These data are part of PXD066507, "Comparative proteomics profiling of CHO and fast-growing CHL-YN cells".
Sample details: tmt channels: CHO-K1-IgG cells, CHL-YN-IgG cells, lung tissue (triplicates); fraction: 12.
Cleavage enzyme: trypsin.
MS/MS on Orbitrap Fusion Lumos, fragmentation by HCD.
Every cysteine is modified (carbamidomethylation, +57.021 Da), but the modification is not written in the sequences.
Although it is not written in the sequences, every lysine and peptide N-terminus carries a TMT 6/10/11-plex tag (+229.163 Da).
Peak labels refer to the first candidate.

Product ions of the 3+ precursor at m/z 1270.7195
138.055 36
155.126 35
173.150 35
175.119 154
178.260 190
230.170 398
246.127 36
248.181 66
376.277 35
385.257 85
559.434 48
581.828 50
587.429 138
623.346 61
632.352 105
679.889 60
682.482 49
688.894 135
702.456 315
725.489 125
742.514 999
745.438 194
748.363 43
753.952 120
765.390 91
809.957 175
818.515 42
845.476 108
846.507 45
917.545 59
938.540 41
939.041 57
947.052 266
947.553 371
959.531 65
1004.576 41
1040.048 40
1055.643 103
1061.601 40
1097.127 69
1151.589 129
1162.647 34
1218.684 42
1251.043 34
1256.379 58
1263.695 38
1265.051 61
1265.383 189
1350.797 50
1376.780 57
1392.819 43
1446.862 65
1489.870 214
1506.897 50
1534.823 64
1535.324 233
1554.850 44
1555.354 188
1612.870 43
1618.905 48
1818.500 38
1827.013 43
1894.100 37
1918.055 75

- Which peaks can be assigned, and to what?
  175.119 (y1); 385.257 (y3); 742.514 (y4); 1055.643 (y7); 1506.897 (y11); 753.952 (y11++); 947.052 (y14++); 1554.850 (y27++); 587.429 (b1); 702.456 (b2); 846.507 (b4); 917.545 (b5); 1004.576 (b6); 1061.601 (b7); 1162.647 (b8); 581.828 (b8++); 1263.695 (b9); 632.352 (b9++); 1376.780 (b10); 688.894 (b10++); 1489.870 (b11); 745.438 (b11++); 1618.905 (b12); 809.957 (b12++); 845.476 (b13++); 1918.055 (b15); 959.531 (b15++); 1534.823 (b25++); 725.489 (y4-NH3); 1392.819 (y10-NH3); 938.540 (y14-NH3++); 623.346 (b9-H2O++); 679.889 (b10-H2O++); 559.434 (a1); 818.515 (a4); 1265.051 (prec-NH3+++); 230.170 (tag ion); 939.041 (y14-NH3++ iso1); 947.553 (y14++ iso1); 1265.383 (prec-NH3+++ iso1)

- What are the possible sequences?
  KDGSASGTTLLEALDCILPPTRPTDKPLR
Probability: 0.99
Other contenders: none found

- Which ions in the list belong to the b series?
  b1, b2, b4, b5, b6, b7, b8, b9, b10, b11, b12, b13, b15 and b25.